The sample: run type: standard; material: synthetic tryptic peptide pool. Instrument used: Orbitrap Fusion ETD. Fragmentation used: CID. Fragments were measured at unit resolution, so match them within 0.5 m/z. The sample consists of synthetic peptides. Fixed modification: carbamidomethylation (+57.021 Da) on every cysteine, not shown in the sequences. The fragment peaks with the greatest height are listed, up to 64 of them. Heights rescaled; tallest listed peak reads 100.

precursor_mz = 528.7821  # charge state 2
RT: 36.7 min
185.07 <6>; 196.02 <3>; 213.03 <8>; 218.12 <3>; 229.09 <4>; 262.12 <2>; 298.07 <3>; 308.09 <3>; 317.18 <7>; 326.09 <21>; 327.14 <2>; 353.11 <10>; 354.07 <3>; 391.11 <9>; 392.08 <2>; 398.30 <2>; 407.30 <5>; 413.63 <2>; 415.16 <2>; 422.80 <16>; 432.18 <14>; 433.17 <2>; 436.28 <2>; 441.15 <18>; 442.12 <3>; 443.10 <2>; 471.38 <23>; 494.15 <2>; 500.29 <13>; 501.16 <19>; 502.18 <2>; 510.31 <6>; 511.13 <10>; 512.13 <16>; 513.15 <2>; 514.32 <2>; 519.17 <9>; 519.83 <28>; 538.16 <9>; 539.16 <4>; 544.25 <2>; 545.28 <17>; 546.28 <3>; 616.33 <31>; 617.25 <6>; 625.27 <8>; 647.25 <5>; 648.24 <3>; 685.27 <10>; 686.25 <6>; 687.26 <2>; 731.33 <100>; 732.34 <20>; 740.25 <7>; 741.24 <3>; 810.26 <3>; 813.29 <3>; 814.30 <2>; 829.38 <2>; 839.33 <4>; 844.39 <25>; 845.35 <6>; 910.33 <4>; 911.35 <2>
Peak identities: 218.12 [y2], 317.18 [y3], 432.18 [y4], 545.28 [y5], 616.33 [y6], 731.33 [y7], 844.39 [y8], 422.80 [y8²⁺], 471.38 [y9²⁺], 213.03 [b2], 326.09 [b3], 441.15 [b4], 512.13 [b5], 625.27 [b6], 740.25 [b7], 839.33 [b8], 910.33 [b9], 308.09 [b3-H2O], 494.15 [b5-H2O], 185.07 [a2], 298.07 [a3], 519.83 [parent-H2O²⁺], 433.17 [y4 13C], 442.12 [b4 13C], 513.15 [b5 13C], 546.28 [y5 13C], 617.25 [y6 13C], 732.34 [y7 13C], 741.24 [b7 13C], 845.35 [y8 13C], 911.35 [b9 13C]
Shortlist:
* DPIDALDVAK (confidence 0.99)
PTMs: none
Chemical formula: C46H77N11O17
Share of listed intensity explained: 72%
Bond coverage: 9 of 9
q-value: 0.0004
Precursor neutral mass: 1055.550 Da
Termini: one end was not made by the enzyme